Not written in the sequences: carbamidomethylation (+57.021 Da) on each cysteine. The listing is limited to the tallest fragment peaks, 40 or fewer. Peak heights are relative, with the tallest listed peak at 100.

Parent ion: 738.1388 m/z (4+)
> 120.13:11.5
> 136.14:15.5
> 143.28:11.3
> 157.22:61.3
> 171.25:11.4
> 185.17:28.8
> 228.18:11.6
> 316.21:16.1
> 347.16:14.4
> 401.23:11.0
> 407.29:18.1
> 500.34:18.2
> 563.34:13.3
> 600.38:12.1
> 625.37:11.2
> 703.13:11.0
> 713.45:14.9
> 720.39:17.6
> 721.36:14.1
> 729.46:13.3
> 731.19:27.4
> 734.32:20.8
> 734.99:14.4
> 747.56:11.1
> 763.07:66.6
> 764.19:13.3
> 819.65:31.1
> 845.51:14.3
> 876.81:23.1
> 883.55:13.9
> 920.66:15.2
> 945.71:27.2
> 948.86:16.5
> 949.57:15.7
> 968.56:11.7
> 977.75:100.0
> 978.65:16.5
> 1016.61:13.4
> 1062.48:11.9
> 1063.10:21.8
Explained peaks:
immonium F: 120.13
immonium Y: 136.14
a2: 157.22
b2: 185.17
b4: 401.23
y3: 407.29
b5: 500.34
y4: 563.34
b7: 713.45
y6-H2O: 729.46
y6: 747.56
y13++: 763.07
y14++: 819.65
b9: 883.55
y16++: 920.66
y18-H2O++ or a10: 968.56
y18++: 977.75
y20++: 1062.48
Rank 1: AITDVVNIGIGGSDLGPFM(+15.99)VTEALRPYK, moderate, 70%

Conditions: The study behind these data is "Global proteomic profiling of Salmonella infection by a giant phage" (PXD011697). Sample conditions: organism: Salmonella enterica serovar Typhimurium; material: cells; medium: M9CA medium with glucose. Peptides were generated by digestion with trypsin. Measurements were performed with Orbitrap Fusion Lumos as the instrument. Expect fragment mass errors of up to 0.5 m/z.